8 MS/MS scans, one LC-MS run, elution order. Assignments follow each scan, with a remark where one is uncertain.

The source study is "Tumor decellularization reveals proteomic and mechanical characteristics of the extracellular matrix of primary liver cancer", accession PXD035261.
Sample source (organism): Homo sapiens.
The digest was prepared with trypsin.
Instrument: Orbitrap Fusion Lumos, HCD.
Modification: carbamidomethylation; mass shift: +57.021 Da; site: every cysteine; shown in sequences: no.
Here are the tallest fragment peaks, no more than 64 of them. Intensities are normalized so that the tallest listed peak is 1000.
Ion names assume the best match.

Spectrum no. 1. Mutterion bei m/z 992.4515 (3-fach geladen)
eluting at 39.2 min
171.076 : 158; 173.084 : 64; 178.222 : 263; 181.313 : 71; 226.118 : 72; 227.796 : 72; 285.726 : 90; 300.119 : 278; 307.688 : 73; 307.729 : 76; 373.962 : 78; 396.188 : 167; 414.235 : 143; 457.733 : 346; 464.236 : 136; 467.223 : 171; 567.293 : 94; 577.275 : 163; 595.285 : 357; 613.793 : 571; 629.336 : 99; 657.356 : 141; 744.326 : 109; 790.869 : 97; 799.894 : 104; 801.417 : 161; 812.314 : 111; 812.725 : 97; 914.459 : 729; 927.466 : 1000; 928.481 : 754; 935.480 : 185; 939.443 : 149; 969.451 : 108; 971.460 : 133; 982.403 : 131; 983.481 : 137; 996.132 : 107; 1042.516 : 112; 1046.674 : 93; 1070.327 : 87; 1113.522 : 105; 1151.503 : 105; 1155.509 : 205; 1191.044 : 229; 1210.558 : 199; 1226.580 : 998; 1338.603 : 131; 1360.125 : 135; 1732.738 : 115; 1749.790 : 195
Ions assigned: 629.34 [y7], 927.47 [y10 +P[+15.9949]GQ], 464.24 [y10^2], 1113.52 [y12 +GE], 1226.58 [y13 +P[+15.9949]], 613.79 [y13^2], 790.87 [y17^2], 1191.04 [y25^2], 396.19 [b5], 467.22 [b6 +A], 595.29 [b8 +GA], 1210.56 [b14], 1338.60 [b15 +Q], 1749.79 [b20], 577.28 [b8-H2O], 1732.74 [b20-NH3], 567.29 [a8], 171.08 [P[+15.9949]G internal], 226.12 [GPA internal], 300.12 [GEP[+15.9949] internal]
Peptide call: GPP[+15.9949]GAAGAP[+15.9949]GP[+15.9949]QGFQGPAGEP[+15.9949]GEP[+15.9949]GQTGPAGAR
Confidence: very weak, 30%
Next best: GP[+15.9949]PGAAGAP[+15.9949]GP[+15.9949]QGFQGPAGEP[+15.9949]GEP[+15.9949]GQTGPAGAR [very weak, 10%]; something unlisted [weak, 60%]
The fragments leave the site open.
Measured neutral mass: 2974.333 Da

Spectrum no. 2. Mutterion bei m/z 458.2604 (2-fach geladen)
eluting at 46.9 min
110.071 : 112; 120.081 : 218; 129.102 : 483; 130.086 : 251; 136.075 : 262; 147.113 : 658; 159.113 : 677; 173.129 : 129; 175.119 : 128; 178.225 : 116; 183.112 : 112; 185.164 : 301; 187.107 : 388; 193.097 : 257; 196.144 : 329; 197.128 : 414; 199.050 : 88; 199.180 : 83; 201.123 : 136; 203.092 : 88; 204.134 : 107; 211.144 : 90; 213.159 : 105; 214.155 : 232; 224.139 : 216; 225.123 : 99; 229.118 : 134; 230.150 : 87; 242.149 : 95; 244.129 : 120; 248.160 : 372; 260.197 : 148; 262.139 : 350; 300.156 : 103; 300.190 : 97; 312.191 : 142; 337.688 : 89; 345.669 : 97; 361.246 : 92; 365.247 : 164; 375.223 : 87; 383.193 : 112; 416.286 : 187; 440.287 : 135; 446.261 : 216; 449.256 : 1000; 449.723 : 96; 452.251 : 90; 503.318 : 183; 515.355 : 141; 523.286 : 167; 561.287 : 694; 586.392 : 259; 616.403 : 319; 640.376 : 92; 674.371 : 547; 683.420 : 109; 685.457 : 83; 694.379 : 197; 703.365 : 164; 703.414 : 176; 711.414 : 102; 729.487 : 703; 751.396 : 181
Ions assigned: 147.11 [y1 +K], 262.14 [y2 +N[+0.9840]], 375.22 [y3 +I], 446.26 [y4 +A], 561.29 [y5 +D], 674.37 [y6 +I], 337.69 [y6^2], 242.15 [b2 +QI], 129.10 [y1-H2O], 130.09 [y1-NH3], 244.13 [y2-H2O], 224.14 [b2-H2O], 225.12 [b2-NH3], 452.25 [b4-H2O], 523.29 [b5-H2O], 751.40 [b7-H2O], 214.16 [a2], 449.26 [p-H2O^2], 300.16 [IDA internal]
Peptide call: QIIDAIN[+0.9840]K
Confidence: very strong, 99%
Modifications: deamidation on N7; Bond coverage: 6 of 7; Measured neutral mass: 914.506 Da

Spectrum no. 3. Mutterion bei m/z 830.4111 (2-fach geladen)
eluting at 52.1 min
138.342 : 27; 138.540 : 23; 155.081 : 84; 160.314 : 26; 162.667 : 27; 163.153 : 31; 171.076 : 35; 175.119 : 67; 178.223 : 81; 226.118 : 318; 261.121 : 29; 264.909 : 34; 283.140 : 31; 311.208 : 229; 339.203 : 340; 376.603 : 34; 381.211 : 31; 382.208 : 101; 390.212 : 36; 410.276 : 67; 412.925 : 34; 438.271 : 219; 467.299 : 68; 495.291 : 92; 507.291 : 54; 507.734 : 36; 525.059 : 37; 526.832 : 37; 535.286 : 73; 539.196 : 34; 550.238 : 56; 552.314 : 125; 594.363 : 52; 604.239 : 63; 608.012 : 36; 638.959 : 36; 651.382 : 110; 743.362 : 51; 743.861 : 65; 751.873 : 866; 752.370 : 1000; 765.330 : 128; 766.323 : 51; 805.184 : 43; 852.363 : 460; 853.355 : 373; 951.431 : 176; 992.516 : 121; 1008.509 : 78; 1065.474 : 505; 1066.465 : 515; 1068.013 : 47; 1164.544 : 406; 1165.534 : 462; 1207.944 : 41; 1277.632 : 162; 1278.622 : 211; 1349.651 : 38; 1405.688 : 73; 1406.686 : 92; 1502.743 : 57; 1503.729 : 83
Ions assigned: 175.12 [y1 +R], 390.21 [y3 +SQ], 550.24 [y4 +C], 765.33 [y6 +SQ], 852.36 [y7 +S], 951.43 [y8 +V], 1066.47 [y9 +N[+0.9840]], 1165.53 [y10 +V], 1278.62 [y11 +I], 1349.65 [y12 +A], 1406.69 [y13 +G], 1503.73 [y14 +P], 752.37 [y14^2], 382.21 [b5], 495.29 [b6 +I], 594.36 [b7 +V], 743.36 [y14-H2O^2], 743.86 [y14-NH3^2], 467.30 [a6], 155.08 [PG internal], 226.12 [PGA internal], 339.20 [PGAI internal], 438.27 [PGAIV internal]
Peptide call: GVPGAIVN[+0.9840]VSSQCSQR
Confidence: very strong, 98%
Modifications: deamidation on N8; Bond coverage: 12 of 15; Measured neutral mass: 1658.808 Da

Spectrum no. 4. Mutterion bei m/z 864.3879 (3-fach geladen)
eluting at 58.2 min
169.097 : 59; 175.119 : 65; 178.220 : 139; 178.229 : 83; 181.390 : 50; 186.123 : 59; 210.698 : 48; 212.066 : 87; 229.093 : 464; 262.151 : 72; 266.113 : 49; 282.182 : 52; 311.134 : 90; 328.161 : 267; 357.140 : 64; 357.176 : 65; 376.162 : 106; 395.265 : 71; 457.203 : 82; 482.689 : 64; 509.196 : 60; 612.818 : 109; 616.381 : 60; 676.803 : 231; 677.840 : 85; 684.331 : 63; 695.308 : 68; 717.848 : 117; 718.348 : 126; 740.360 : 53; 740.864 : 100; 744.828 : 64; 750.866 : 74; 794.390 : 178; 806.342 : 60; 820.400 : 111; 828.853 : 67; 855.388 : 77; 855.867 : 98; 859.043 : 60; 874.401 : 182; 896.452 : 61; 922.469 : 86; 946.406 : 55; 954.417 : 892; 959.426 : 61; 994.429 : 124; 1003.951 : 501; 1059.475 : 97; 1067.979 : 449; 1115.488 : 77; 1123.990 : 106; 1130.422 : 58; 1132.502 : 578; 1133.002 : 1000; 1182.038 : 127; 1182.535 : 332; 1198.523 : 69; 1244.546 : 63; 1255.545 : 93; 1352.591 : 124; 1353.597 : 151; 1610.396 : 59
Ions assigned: 175.12 [y1 +R], 612.82 [y11^2], 750.87 [y13^2 +FE], 794.39 [y14^2 +S], 874.40 [y15^2 +C], 954.42 [y16^2 +C], 1003.95 [y17^2 +V], 1067.98 [y18^2 +Q], 1132.50 [y19^2 +E], 1182.04 [y20^2 +V], 229.09 [b2 +NN], 328.16 [b3 +V], 457.20 [b4 +E], 684.33 [b6 +QV], 1059.48 [y18-NH3^2], 212.07 [b2-NH3], 311.13 [b3-NH3], 169.10 [PA internal], 357.18 [VEQ internal], 1133.00 [y19^2 M+1], 1182.54 [y20^2 M+1]
Peptide call: NNVEQVCCSFECQPARGPP[+15.9949]GLR
Confidence: moderate, 65%
Next best: something unlisted [very weak, 35%]
Measured neutral mass: 2590.142 Da

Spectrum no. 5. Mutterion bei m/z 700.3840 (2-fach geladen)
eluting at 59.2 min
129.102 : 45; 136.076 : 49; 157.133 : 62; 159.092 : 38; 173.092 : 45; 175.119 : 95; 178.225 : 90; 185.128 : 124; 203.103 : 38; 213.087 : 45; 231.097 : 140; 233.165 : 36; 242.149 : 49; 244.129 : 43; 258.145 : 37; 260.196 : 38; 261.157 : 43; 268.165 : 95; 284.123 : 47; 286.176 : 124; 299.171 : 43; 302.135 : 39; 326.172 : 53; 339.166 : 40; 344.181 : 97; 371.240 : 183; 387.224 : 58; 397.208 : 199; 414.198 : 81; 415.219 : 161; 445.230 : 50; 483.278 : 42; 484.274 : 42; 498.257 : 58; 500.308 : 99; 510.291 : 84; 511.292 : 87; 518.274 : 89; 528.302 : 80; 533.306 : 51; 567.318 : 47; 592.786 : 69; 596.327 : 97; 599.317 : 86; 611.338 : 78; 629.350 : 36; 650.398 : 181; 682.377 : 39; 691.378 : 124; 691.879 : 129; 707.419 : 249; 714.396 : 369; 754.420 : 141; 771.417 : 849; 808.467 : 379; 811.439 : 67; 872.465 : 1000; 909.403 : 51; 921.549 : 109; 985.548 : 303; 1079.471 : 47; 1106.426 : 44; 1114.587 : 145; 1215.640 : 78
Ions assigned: 175.12 [y1 +R], 371.24 [y3 +PV], 518.27 [y4 +M[+15.9949]], 714.40 [y6 +PV], 771.42 [y7 +G], 872.47 [y8 +T], 985.55 [y9 +L], 1114.59 [y10 +Q[+0.9840]], 1215.64 [y11 +T], 185.13 [b2 +LA], 286.18 [b3 +T], 415.22 [b4 +Q[+0.9840]], 528.30 [b5 +L], 629.35 [b6 +T], 650.40 [y6-CH4SO], 707.42 [y7-CH4SO], 808.47 [y8-CH4SO], 921.55 [y9-CH4SO], 484.27 [y9-H2O^2], 599.32 [y11-H2O^2], 268.17 [b3-H2O], 397.21 [b4-H2O], 510.29 [b5-H2O], 611.34 [b6-H2O], 157.13 [a2], 387.22 [a4], 500.31 [a5], 691.38 [p-H2O^2], 173.09 [AT internal], 203.10 [TQ[+0.9840]-CO internal], 213.09 [TQ[+0.9840]-H2O internal], 231.10 [TQ[+0.9840] internal], 284.12 [ATQ[+0.9840]-H2O internal], 302.14 [ATQ[+0.9840] internal], 326.17 [TQ[+0.9840]L-H2O internal], 344.18 [TQ[+0.9840]L internal], 445.23 [TQ[+0.9840]LT internal], 691.88 [p-H2O^2 M+1]
Peptide call: LATQ[+0.9840]LTGPVM[+15.9949]PVR
Confidence: strong, 95%
Modifications: deamidation on Q4 and oxidation on M10; Bond coverage: 9 of 12; Measured neutral mass: 1398.753 Da

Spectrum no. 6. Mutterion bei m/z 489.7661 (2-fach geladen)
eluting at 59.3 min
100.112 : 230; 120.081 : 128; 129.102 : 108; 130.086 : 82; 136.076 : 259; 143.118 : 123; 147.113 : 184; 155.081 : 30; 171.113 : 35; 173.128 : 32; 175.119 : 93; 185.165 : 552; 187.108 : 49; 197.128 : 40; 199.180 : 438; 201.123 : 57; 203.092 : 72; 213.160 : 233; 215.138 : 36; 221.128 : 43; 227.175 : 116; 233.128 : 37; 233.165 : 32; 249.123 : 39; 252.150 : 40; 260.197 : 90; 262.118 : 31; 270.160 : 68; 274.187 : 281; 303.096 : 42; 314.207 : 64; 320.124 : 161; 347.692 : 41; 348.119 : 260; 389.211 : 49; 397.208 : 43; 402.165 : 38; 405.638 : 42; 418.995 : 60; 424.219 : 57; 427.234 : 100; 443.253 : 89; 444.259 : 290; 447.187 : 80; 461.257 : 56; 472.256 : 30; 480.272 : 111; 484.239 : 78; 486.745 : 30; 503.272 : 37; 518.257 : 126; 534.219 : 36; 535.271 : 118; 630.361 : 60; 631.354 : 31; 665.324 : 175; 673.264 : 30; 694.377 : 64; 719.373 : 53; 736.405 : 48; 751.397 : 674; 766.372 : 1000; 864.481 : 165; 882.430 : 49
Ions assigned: 175.12 [y1 +R], 274.19 [y2 +V], 389.21 [y3 +N[+0.9840]], 518.26 [y4 +E], 665.32 [y5 +F], 766.37 [y6 +T], 213.16 [b2 +LV], 314.21 [b3 +T], 424.22 [y7-H2O^2], 185.17 [a2], 120.08 [imm. F]
Peptide call: LVTFEN[+0.9840]VR
Confidence: very strong, 99%
Modifications: deamidation on N6; Bond coverage: 6 of 7; Measured neutral mass: 977.518 Da

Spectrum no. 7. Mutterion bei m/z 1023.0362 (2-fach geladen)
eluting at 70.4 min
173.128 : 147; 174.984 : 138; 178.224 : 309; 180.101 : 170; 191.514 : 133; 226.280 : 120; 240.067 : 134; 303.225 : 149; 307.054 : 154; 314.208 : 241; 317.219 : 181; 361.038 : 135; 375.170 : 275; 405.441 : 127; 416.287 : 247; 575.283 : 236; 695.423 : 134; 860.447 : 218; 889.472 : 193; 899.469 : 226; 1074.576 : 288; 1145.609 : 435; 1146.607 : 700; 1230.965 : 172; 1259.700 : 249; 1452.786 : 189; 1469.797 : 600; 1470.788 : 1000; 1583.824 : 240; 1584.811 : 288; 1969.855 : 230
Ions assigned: 317.22 [y3 +GLK], 416.29 [y4 +V], 889.47 [y8], 1146.61 [y11 +ASV], 1259.70 [y12 +I], 1470.79 [y14 +PN], 1584.81 [y15 +N], 314.21 [b3 +TVL], 575.28 [b5 +M[+15.9949]N], 899.47 [b8 +PNI], 1452.79 [y14-H2O], 173.13 [a2], 375.17 [LM[+15.9949]N internal]
Peptide call: TVLM[+15.9949]NPNIASVQTN[+0.9840]EVGLK
Confidence: very weak, 30%
Next best: TVLM[+15.9949]NPNIASVQ[+0.9840]TNEVGLK [very weak, 30%]; TVLM[+15.9949]NPNIASVQTNEVGLK with an M+1 precursor [very weak, 25%]; something unlisted [very weak, 15%]
Measured neutral mass: 2044.058 Da

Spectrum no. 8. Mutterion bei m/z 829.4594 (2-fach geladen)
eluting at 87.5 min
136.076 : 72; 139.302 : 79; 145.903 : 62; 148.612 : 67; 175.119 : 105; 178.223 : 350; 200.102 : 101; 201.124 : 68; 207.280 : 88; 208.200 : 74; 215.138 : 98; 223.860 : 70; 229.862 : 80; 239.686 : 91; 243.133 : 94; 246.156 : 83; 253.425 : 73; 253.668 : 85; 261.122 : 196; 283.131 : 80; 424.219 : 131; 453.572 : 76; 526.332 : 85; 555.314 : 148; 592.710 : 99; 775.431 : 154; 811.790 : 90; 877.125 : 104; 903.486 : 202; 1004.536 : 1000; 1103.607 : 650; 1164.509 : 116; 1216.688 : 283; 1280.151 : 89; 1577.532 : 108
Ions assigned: 175.12 [y1 +R], 246.16 [y2 +A], 775.43 [y7], 903.49 [y8 +Q], 1004.54 [y9 +T], 1103.61 [y10 +V], 1216.69 [y11 +L], 243.13 [b2 +EL], 555.31 [b5 +AQL], 424.22 [b4-H2O], 215.14 [a2], 200.10 [AQ internal], 201.12 [VT internal]
Peptide call: ELAQLVTQQ[+0.9840]SSLIAR
Confidence: strong, 90%
Modifications: deamidation on Q9; Bond coverage: 8 of 14; Measured neutral mass: 1656.904 Da